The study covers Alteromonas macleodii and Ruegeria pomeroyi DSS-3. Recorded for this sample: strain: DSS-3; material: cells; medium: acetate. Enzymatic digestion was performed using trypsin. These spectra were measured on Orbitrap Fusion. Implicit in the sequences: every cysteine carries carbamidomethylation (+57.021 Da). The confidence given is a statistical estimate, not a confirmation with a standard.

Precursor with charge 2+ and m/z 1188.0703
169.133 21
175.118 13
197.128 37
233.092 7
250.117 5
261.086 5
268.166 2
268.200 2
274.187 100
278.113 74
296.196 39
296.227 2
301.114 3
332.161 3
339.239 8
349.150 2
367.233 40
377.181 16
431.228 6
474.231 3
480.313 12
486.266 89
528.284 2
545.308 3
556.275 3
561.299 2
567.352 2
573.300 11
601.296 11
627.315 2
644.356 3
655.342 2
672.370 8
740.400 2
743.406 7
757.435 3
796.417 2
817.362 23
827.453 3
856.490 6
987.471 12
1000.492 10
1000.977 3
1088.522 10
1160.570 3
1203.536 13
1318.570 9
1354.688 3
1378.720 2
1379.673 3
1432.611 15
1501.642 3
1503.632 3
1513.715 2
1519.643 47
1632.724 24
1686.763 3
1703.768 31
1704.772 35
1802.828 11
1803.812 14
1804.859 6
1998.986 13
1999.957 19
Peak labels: VP-CO internal = 169.133; y1 = 175.118; VP internal = 197.128; a2 = 250.117; b2-NH3 = 261.086; y2 = 274.187; b2 = 278.113; VPV internal = 296.196; PVVA internal = 367.233; b3 = 377.181; b4 = 474.231; PVVAI internal = 480.313; y4 = 486.266; a5 = 545.308; b5-NH3 = 556.275; PVVAIS internal = 567.352; b5 = 573.300; y5 = 601.296; b6-NH3 = 655.342; b6 = 672.370; b7 = 743.406; y7 = 817.362; b8 = 856.490; y9 = 987.471; y10 = 1088.522; y11 = 1203.536; y12 = 1318.570; y13 = 1432.611; y14-H2O = 1501.642; y14 = 1519.643; y15 = 1632.724; y16 = 1703.768; y16 13C = 1704.772; y17 = 1802.828
ID: YNVPVVAISNDDTGISEDPDVR
Reliability: confident
PTMs: none | Molecular formula: C101H159N27O39 | Theoretical neutral mass: 2374.1288 Da | Explained intensity: 84% | Stretches of unproven order: Y1-N2, G14-I15, S16-E17, P19-D20